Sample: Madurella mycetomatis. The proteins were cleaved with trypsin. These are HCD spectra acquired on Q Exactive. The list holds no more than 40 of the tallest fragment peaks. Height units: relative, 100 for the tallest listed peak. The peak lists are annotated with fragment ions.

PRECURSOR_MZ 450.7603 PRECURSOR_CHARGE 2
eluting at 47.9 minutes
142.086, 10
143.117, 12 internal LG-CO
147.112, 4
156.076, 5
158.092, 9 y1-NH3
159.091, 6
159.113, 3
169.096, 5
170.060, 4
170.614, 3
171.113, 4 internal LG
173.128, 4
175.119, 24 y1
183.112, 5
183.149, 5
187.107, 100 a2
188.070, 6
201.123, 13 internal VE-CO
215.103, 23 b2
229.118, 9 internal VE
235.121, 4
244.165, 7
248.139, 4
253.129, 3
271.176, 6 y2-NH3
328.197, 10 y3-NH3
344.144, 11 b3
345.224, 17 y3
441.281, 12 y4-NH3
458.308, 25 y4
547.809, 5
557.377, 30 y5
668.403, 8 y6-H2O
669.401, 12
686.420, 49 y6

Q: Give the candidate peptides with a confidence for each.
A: DVEVLGLR (confident, 99%)